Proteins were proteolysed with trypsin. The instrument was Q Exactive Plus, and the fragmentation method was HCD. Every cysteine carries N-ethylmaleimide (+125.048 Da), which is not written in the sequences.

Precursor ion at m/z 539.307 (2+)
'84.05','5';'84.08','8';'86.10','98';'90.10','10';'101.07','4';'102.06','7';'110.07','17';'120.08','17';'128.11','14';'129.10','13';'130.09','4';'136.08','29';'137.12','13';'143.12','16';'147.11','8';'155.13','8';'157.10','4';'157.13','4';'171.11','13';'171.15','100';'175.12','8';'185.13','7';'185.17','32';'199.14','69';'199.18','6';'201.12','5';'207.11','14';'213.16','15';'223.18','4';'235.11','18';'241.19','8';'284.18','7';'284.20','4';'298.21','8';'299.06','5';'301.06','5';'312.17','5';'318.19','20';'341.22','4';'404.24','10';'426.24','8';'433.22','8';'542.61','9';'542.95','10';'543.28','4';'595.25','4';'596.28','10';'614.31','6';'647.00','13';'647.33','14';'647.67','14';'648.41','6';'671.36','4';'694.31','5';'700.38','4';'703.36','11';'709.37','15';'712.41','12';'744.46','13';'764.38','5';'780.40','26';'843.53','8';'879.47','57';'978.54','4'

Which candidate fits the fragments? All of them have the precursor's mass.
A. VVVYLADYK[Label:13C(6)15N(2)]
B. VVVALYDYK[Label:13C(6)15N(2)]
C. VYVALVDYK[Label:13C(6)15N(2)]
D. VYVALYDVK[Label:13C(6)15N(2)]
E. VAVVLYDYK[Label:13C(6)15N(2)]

Answer: B
Tally of matched b and y ions: 8 for A, 10 for B, 4 for C, 2 for D and 7 for E.

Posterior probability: 0.99
Peak labels: immonium L/I 86.10; immonium Y 136.08; y1-H2O 137.12; VA-CO internal 143.12; y1 155.13; AL-CO internal 157.13; VA internal 171.11; a2 171.15; AL internal 185.13; b2 199.14; VAL internal 284.20; b3 298.21; y2 318.19; y3 433.22; y4 596.28; y5 709.37; y6 780.40; y7 879.47; y8 978.54